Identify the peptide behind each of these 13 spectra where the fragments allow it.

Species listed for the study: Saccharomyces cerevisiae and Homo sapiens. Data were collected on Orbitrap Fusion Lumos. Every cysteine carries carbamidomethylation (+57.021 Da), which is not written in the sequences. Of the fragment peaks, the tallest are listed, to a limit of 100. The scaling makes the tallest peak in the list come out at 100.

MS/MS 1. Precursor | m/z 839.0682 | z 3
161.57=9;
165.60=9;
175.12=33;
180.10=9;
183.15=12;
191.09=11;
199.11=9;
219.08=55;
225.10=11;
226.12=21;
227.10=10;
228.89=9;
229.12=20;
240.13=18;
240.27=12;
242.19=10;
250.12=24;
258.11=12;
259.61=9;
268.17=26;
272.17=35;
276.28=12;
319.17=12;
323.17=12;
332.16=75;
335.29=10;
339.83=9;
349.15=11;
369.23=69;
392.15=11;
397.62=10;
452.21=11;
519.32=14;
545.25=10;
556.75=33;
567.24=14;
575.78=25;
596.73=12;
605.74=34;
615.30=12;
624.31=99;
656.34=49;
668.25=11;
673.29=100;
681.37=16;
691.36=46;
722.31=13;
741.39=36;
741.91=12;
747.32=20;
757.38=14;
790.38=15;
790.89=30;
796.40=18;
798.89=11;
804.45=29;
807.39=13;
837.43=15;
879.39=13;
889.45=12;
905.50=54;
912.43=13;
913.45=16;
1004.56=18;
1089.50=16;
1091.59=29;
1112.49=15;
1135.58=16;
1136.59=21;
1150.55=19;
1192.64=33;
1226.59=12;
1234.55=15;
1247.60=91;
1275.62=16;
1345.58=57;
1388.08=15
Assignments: nothing assigned
First choice: none found
Neutral mass: 2514.183 Da

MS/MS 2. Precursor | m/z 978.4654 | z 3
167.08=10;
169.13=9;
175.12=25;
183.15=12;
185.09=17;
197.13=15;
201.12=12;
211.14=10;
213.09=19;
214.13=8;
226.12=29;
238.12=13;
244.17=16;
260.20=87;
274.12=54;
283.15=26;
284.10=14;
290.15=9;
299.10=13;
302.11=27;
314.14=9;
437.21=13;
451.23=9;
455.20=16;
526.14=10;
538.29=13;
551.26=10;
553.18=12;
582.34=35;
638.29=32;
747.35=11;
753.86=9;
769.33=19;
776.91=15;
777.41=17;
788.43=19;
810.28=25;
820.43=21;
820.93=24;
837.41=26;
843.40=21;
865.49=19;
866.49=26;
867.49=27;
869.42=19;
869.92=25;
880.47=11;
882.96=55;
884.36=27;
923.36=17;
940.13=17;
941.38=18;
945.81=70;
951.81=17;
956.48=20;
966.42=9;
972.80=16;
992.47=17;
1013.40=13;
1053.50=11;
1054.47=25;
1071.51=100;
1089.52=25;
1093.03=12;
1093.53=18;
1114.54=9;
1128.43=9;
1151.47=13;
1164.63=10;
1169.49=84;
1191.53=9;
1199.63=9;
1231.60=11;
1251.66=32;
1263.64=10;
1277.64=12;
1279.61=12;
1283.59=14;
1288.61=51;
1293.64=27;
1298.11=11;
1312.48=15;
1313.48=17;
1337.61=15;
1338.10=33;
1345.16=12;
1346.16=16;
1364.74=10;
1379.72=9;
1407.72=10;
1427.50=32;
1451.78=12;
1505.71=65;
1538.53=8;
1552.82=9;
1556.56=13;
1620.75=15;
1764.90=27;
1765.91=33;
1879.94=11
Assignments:
185.09 int. DP-CO
201.12 int. SL
213.09 int. DP
214.13 b2
260.20 y2
283.15 b3-H3PO4
314.14 int. PDT
455.20 b5-H3PO4
538.29 y4
553.18 b5
776.91 y13++
777.41 y13++ 13C
810.28 b8-H2O
843.40 b9-H3PO4
882.96 y15++
923.36 b9-H2O
941.38 b9
945.81 parent-H3PO4+++
956.48 b10-H3PO4
972.80 parent-NH3+++
1054.47 b10
1071.51 b11-H3PO4
1093.03 b21-H3PO4++
1093.53 b21-H3PO4++ 13C
1151.47 b11-H2O
1164.63 y9
1169.49 b11
1251.66 y10
1283.59 b13-H3PO4
1288.61 b24-H3PO4++
1337.61 b24++
1338.10 b24++ 13C
1345.16 b25-H3PO4++
1364.74 y11
1451.78 y12
1552.82 y13
1764.90 y15
1765.91 y15 13C
1879.94 y16
First choice: RGS(ph)GDTSSLIDPDTSLSELRDIYDLK (confident, 99%)
Monoisotopic mass: 2932.3703 Da; Neutral mass: 2932.374 Da

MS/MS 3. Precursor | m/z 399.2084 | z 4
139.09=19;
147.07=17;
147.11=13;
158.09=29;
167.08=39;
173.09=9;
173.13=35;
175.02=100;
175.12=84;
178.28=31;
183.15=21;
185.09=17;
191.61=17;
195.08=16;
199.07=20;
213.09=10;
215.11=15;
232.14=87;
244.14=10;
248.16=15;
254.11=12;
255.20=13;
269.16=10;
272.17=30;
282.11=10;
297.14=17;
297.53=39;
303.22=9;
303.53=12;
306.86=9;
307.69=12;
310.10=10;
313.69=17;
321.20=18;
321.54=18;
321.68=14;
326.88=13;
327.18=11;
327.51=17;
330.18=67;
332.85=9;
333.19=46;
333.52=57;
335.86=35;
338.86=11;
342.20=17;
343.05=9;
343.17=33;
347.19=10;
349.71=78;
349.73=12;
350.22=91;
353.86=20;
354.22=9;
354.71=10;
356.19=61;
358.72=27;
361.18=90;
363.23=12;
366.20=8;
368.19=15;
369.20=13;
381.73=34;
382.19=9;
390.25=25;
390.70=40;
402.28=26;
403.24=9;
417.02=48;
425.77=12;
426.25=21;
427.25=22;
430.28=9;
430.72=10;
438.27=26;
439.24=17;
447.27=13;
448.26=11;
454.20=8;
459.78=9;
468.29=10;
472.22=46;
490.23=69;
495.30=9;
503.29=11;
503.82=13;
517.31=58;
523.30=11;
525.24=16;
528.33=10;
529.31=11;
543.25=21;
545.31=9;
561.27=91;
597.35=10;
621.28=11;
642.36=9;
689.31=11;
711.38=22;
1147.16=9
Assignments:
158.09 y1-NH3
175.12 y1
215.11 y2-NH3
232.14 y2
343.17 y3-H2O
361.18 y3
363.23 b7-H3PO4++
468.29 b9-H3PO4++
472.22 y4-H2O
490.23 y4
503.82 b10-H3PO4++
525.24 y9-NH3++
528.33 b5
543.25 y5-H2O
561.27 y5
First choice: KGVSRKS(ph)PLAEEGR (probable, 90%); KGVS(ph)RKSPLAEEGR (unlikely, 10%)
Monoisotopic mass: 1592.8036 Da; Neutral mass: 1592.804 Da

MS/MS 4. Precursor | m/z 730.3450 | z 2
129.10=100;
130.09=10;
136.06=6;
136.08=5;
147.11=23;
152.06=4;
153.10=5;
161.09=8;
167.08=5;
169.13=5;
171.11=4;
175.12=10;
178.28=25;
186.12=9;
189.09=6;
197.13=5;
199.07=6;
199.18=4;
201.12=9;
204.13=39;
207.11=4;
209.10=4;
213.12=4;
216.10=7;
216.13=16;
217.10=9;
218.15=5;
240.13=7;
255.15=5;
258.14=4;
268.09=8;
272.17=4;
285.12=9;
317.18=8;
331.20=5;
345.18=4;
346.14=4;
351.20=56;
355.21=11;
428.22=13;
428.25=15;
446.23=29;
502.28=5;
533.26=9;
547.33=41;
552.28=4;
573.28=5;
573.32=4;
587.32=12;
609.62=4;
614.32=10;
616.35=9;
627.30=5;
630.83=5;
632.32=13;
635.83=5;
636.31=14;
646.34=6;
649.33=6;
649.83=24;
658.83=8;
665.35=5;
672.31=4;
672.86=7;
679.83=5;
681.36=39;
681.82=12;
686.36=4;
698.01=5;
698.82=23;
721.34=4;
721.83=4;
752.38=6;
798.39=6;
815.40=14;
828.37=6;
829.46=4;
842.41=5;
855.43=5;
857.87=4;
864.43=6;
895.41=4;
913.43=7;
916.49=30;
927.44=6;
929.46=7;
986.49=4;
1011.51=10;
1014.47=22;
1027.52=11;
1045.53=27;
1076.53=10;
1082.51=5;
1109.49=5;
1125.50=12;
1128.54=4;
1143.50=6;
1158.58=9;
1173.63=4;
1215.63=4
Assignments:
129.10 y1-H2O
130.09 y1-NH3
147.11 y1
161.09 a2
169.13 int. PV-CO
186.12 y2-H2O
189.09 b2
197.13 int. PV
204.13 y2
216.13 int. SK
240.13 int. KE-H2O
258.14 int. KE
317.18 b3
345.18 int. SKE
351.20 y3
428.22 b4-H2O
446.23 b4
533.26 b5
547.33 y5
587.32 y11-H3PO4++
614.32 b6-H2O
616.35 y6-H3PO4
627.30 y11-H2O++
630.83 y12-H3PO4++
632.32 b6
636.31 y11++
679.83 y12++
681.36 parent-H3PO4++
721.34 parent-H2O++
721.83 parent-NH3++
815.40 b8-H3PO4
828.37 y7
829.46 y8-H3PO4
916.49 y9-H3PO4
927.44 y8
1011.51 b10-H3PO4
1014.47 y9
1045.53 y10-H3PO4
1109.49 b10
1125.50 y10-H2O
1143.50 y10
1158.58 b11-H3PO4
1173.63 y11-H3PO4
First choice: TSKESVNS(ph)PVFGK (confident, 99%)
Monoisotopic mass: 1458.6756 Da; Neutral mass: 1458.675 Da

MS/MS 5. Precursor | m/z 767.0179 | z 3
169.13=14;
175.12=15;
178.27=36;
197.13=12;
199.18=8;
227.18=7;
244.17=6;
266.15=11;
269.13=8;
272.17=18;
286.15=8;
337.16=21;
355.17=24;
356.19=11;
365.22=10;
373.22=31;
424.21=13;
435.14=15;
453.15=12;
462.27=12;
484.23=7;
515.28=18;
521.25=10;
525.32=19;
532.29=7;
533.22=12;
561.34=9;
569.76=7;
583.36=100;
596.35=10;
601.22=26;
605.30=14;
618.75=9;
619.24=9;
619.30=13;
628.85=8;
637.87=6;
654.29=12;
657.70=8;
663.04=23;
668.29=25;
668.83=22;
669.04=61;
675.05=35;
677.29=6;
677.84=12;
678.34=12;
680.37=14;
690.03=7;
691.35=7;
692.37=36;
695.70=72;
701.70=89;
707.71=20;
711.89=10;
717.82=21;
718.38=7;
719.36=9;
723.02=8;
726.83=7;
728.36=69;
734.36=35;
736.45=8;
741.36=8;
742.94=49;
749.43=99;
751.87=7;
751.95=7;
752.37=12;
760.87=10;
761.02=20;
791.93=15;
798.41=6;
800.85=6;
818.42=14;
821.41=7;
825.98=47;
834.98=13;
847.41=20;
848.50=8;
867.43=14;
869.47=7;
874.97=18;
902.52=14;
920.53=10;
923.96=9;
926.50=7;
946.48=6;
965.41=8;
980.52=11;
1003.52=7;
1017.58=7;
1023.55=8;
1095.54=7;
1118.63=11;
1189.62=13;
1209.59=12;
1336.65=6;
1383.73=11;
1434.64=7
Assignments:
175.12 y1
269.13 b2-NH3
286.15 b2
355.17 b3-H3PO4
356.19 y3-NH3
373.22 y3
424.21 y7++
435.14 b3-H2O
453.15 b3
533.22 b8-H2O++
583.36 y5
618.75 b10-H2O++
637.87 y12-H3PO4++
668.29 b11-H2O++
677.29 b11++
677.84 b12-H3PO4++
678.34 b12-H3PO4++ 13C
717.82 b12-H2O++
726.83 b12++
734.36 parent-H3PO4+++
742.94 y14-H3PO4++
749.43 y7-H3PO4
761.02 parent-H2O+++
791.93 y14++
847.41 y7
848.50 y8-H3PO4
874.97 y16-H3PO4++
923.96 y16++
946.48 y8
1118.63 y11-H3PO4
1434.64 b12-H2O
First choice: ERS(ph)PS(ph)PLRGNVVPS(ph)PLPTR (confident, 99%)
Monoisotopic mass: 2298.0324 Da; Neutral mass: 2298.032 Da

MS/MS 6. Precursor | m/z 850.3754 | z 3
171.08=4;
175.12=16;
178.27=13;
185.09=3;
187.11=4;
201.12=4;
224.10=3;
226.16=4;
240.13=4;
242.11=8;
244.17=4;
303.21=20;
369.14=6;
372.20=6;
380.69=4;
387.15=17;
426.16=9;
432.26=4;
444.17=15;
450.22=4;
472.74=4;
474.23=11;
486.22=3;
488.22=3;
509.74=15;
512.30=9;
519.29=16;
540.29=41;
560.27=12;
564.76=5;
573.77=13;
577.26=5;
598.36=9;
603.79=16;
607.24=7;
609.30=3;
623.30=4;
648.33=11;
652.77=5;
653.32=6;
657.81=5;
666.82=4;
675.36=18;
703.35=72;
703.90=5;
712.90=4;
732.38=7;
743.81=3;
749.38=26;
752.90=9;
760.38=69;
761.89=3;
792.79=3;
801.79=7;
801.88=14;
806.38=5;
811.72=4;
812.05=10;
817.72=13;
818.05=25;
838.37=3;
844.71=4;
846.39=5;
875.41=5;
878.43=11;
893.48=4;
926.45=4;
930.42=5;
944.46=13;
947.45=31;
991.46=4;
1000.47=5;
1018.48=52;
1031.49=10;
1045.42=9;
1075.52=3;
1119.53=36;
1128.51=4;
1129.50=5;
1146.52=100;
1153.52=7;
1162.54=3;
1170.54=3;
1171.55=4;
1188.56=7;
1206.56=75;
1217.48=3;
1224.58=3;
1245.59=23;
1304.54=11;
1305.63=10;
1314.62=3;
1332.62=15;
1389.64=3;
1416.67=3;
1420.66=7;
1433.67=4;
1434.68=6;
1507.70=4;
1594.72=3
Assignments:
175.12 y1
185.09 int. PS
187.11 int. VS
224.10 int. GPS-H2O
242.11 int. GPS
303.21 y2
372.20 b4
380.69 b8++
387.15 int. PSSD
432.26 y3
472.74 b10++
474.23 y8-H3PO4++
486.22 int. PSSDV
509.74 y9-H3PO4++
512.30 a6
519.29 y4
540.29 b6
560.27 y10-H3PO4++
564.76 b12-H2O++
573.77 b12++
603.79 y11-H3PO4++
623.30 b13++
648.33 y5
652.77 y11++
653.32 y12-H3PO4++
657.81 b14-H2O++
666.82 b14++
675.36 a7
703.35 b7
732.38 a8
749.38 y6
760.38 b8
817.72 parent-H3PO4+++
818.05 parent-H3PO4+++ 13C
844.71 parent-NH3+++
846.39 y16-H3PO4++
878.43 y7
926.45 b10-H2O
944.46 b10
947.45 y8-H3PO4
1018.48 y9-H3PO4
1031.49 b11
1045.42 y8
1119.53 y10-H3PO4
1128.51 b12-H2O
1129.50 b12-NH3
1146.52 b12
1206.56 y11-H3PO4
1245.59 b13
1304.54 y11
1305.63 y12-H3PO4
1314.62 b14-H2O
1332.62 b14
1420.66 y13-H3PO4
1433.67 b15
1434.68 b15 13C
1507.70 y14-H3PO4
1594.72 y15-H3PO4
First choice: RTGGPAYGPSSDVSTAS(ph)ETESEKR (confident, 99%)
Monoisotopic mass: 2548.1079 Da; Neutral mass: 2548.104 Da

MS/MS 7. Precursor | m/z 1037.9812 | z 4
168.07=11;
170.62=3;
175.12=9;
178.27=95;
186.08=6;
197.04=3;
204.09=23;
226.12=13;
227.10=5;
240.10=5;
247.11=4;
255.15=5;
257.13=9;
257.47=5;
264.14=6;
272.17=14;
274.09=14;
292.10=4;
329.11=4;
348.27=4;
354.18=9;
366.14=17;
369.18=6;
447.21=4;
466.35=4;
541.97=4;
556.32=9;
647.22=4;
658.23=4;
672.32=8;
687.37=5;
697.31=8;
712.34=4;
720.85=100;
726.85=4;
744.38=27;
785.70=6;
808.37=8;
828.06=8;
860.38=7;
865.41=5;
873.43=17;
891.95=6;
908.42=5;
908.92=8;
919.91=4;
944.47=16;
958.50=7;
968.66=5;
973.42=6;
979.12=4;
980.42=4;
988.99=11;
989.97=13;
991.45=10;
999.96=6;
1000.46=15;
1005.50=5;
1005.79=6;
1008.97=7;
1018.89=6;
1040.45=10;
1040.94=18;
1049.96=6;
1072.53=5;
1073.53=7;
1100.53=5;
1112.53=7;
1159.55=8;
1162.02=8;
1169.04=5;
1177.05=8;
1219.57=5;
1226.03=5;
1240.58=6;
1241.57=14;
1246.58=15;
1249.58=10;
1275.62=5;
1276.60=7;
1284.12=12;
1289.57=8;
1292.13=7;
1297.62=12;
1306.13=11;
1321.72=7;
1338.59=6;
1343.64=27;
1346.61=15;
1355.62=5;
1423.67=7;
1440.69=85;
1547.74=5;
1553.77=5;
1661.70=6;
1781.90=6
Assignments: nothing assigned
First choice: unidentified
Neutral mass: 4147.896 Da

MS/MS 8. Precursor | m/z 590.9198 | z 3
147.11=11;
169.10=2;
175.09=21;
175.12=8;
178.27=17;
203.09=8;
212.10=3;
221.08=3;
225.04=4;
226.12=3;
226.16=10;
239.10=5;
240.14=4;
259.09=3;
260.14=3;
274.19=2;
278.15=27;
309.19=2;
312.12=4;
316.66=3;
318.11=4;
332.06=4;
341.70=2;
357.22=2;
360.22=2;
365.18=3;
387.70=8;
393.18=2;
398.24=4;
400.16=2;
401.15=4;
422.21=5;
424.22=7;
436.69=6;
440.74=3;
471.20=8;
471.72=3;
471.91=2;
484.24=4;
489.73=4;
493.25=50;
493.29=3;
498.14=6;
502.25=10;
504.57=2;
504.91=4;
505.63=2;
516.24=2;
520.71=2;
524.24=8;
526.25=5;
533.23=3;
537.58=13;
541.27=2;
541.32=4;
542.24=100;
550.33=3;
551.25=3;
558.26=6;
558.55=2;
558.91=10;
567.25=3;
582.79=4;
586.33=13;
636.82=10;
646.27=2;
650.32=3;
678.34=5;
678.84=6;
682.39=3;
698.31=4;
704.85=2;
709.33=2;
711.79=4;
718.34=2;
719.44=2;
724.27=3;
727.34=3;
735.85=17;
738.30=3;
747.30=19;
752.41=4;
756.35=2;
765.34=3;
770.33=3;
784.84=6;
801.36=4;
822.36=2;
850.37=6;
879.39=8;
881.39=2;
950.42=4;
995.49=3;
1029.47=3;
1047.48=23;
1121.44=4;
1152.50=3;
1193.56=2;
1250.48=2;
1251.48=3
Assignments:
147.11 y1
175.09 a2
203.09 b2
226.12 int. PAG
260.14 y2-H2O
278.15 y2
316.66 y5-H2O++
318.11 b3
393.18 y3
401.15 b4-H3PO4
524.24 y10++
558.26 parent-H3PO4+++
567.25 y15+++
636.82 y12++
650.32 y5
678.34 y13-H3PO4++
678.84 y13-H3PO4++ 13C
698.31 b14-H3PO4++
724.27 b6
735.85 y14-H3PO4++
738.30 b14-H2O++
747.30 b14++
765.34 y6
784.84 y14++
801.36 y15-H3PO4++
822.36 y7
879.39 y8
950.42 y9
1029.47 y10-H2O
1047.48 y10
1121.44 b11
1152.50 b12-H3PO4
1250.48 b12
1251.48 b12 13C
First choice: AMDT(ph)PKPAGGDEKDMK (confident, 99%)
Monoisotopic mass: 1769.7365 Da; Neutral mass: 1769.738 Da

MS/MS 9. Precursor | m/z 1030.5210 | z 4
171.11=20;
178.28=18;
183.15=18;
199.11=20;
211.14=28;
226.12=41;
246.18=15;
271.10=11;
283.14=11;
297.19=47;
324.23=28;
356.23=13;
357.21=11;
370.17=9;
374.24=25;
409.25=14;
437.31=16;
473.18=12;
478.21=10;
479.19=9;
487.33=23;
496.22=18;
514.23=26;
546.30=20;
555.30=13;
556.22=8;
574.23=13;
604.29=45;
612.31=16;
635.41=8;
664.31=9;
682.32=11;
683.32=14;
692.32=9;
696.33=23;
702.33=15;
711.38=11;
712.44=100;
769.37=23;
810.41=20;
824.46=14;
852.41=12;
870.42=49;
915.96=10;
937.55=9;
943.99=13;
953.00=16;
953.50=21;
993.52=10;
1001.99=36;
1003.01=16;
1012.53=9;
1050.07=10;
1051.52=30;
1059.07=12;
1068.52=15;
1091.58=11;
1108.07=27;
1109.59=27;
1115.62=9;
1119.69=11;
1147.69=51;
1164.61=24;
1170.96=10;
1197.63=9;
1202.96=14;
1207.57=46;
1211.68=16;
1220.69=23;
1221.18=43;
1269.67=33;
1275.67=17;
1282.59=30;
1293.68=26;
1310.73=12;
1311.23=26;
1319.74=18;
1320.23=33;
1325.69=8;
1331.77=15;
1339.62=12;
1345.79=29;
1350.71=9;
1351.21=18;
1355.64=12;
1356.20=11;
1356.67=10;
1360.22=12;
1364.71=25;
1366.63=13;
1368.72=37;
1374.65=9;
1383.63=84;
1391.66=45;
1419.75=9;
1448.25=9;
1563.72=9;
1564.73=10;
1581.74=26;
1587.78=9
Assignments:
171.11 int. TP-CO
183.15 int. PL-CO
199.11 int. TP
211.14 int. PL
226.12 int. PQ
246.18 y2
271.10 b4-H2O
283.14 int. GPQ
297.19 int. PAK
324.23 int. PLL
356.23 y3-H2O
357.21 y3-NH3
370.17 int. SGPQ
374.24 y3
409.25 int. PTPL
437.31 int. PLLL
473.18 int. PCSGA
487.33 y4
496.22 b6-H2O
514.23 b6
555.30 y11-H3PO4++
574.23 int. PCSGAT
604.29 y11++
635.41 int. PTPLLL
664.31 b8-H2O
682.32 b8
683.32 b15-H2O++
692.32 b15++
696.33 y13++
712.44 y6
810.41 b9
915.96 y17++
943.99 b20-H2O++
1001.99 y19++
1051.52 y20++
1108.07 y21++
1109.59 y11-H3PO4
1115.62 y22-H3PO4++
1164.61 y22++
1207.57 y11
1220.69 y24-H3PO4++
1221.18 y24-H3PO4++ 13C
1269.67 y24++
1282.59 b14
1293.68 y13-H3PO4
1319.74 y26-H3PO4++
1320.23 y26-H3PO4++ 13C
1355.64 a15
1356.20 b28-NH3++
1356.67 a15 13C
1360.22 y26-NH3++
1364.71 b28++
1368.72 y26++
1383.63 b15
1391.66 y13
1448.25 b30-NH3++
1563.72 b17-H2O
1564.73 b17-H2O 13C
1581.74 b17
1587.78 y15
First choice: GSSGPQPAKPCSGATPTPLLLVGDRSPVPSPGSSS(ph)PQLQVK (likely, 65%); GSSGPQPAKPCSGATPTPLLLVGDRSPVPSPGSS(ph)SPQLQVK (unlikely, 20%); GSSGPQPAKPCSGATPTPLLLVGDRSPVPSPGS(ph)SSPQLQVK (unlikely, 15%)
Neutral mass: 4118.055 Da

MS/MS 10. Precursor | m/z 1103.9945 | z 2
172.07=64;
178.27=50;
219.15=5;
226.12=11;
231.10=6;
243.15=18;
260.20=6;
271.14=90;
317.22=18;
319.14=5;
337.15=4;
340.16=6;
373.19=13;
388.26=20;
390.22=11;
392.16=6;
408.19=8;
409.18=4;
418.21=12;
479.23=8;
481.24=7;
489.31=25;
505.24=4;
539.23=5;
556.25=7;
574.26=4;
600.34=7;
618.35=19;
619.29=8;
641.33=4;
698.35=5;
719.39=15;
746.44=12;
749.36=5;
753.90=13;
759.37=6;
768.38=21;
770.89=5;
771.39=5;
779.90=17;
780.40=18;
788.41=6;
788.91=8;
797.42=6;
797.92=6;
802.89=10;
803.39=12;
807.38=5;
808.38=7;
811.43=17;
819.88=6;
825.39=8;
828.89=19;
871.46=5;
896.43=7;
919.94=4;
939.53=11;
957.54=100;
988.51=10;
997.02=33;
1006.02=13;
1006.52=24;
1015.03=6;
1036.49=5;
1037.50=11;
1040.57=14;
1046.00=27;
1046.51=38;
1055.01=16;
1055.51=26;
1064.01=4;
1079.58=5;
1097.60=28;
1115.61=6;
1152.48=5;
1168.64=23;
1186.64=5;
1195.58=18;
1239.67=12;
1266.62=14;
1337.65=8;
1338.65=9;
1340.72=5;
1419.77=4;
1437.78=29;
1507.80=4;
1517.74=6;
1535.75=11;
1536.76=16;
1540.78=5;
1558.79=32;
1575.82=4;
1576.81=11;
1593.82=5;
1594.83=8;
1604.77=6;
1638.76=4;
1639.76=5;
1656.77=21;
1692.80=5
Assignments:
172.07 b2
231.10 int. ET
243.15 a3
260.20 y2
271.14 b3
317.22 y3
388.26 y4
390.22 a4
418.21 b4
489.31 y5
505.24 b5
574.26 b6-H3PO4
600.34 y6-H2O
618.35 y6
641.33 int. PNKETA
719.39 y15-H3PO4++
746.44 y7
759.37 y15-H2O++
768.38 y15++
802.89 y16-H3PO4++
803.39 y16-H3PO4++ 13C
919.94 y18-H3PO4++
939.53 y9-H2O
957.54 y9
1040.57 y10-H3PO4
1055.01 parent-H3PO4++
1055.51 parent-H3PO4++ 13C
1097.60 y11-H3PO4
1152.48 b12-H3PO4
1168.64 y12-H3PO4
1195.58 y11
1239.67 y13-H3PO4
1266.62 y12
1337.65 y13
1338.65 y13 13C
1340.72 y14-H3PO4
1437.78 y15-H3PO4
1517.74 y15-H2O
1535.75 y15
1536.76 y15 13C
1604.77 y16-H3PO4
First choice: GNVFSS(ph)PTAAGT(ph)PNKETAGLK (confident, 99%)
Monoisotopic mass: 2205.9708 Da; Neutral mass: 2205.974 Da

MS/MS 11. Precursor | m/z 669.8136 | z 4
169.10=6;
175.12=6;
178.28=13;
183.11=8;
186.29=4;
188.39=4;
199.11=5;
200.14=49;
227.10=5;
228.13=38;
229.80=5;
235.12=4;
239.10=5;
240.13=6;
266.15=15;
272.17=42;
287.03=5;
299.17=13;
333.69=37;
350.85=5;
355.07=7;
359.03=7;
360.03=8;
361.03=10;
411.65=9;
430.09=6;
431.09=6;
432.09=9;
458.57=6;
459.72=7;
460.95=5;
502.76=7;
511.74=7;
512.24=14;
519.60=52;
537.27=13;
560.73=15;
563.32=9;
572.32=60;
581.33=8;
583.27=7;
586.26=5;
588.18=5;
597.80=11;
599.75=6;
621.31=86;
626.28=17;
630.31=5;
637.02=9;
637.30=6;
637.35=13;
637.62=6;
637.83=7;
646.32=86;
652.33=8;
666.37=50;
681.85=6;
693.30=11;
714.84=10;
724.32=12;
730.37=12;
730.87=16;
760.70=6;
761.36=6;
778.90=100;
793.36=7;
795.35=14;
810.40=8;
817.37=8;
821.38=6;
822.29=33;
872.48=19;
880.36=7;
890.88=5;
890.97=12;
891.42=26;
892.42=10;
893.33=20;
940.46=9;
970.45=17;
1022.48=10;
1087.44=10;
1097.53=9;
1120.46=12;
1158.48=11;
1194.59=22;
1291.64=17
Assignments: nothing assigned
First choice: unassigned
Neutral mass: 2675.225 Da

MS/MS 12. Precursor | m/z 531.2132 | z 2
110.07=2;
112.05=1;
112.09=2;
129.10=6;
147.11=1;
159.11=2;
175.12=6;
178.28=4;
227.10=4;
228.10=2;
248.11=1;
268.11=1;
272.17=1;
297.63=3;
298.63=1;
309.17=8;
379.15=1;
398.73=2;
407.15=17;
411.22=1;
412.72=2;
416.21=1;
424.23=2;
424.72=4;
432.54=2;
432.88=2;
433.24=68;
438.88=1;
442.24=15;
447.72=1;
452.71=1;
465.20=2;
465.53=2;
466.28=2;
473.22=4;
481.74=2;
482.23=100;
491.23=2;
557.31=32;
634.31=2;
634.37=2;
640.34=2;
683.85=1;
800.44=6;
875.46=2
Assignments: nothing assigned
First choice: unknown
Neutral mass: 1060.412 Da

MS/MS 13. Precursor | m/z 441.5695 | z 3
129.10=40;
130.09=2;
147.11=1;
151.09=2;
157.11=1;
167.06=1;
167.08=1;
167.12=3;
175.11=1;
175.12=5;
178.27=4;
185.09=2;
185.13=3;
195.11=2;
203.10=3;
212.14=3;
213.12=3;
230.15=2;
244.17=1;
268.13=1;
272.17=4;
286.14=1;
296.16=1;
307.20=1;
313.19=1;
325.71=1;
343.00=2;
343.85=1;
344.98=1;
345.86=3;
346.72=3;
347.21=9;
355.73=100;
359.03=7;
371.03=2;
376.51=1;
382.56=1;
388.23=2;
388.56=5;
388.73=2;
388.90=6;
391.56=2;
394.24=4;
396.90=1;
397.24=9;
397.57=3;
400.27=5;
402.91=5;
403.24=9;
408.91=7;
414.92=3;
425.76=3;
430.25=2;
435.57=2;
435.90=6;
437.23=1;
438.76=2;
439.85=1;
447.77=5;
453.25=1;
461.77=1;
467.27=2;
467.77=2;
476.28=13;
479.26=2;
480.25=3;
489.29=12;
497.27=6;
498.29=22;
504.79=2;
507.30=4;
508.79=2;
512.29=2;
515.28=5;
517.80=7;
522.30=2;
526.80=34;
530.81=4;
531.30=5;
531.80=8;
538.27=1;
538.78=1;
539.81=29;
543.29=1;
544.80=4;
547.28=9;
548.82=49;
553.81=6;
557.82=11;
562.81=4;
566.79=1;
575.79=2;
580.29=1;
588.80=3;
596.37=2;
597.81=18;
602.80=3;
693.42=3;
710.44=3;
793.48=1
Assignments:
157.11 y1-H2O
175.11 int. TT-CO
175.12 y1
185.09 int. TT-H2O
203.10 int. TT
212.14 b2-H2O
213.12 b2-NH3
230.15 b2
272.17 y2
307.20 y5++
313.19 b3-H2O
347.21 y6-NH3++
355.73 y6++
397.24 y7-H3PO4++
400.27 y3
408.91 parent-H3PO4+++
435.57 parent-H2O+++
435.90 parent-NH3+++
437.23 y7-H2O++
447.77 y8-H3PO4++
498.29 y9-H3PO4++
515.28 b5-H3PO4
538.27 y9-H2O++
538.78 y9-H2O++ 13C
547.28 y9++
548.82 y10-H3PO4++
588.80 y10-H2O++
596.37 y5-NH3
597.81 y10++
693.42 y6-NH3
710.44 y6
793.48 y7-H3PO4
First choice: KTTTT(ph)PGRKPR (probable, 90%); KTTT(ph)TPGRKPR (unlikely, 5%)
Monoisotopic mass: 1321.6867 Da; Neutral mass: 1321.687 Da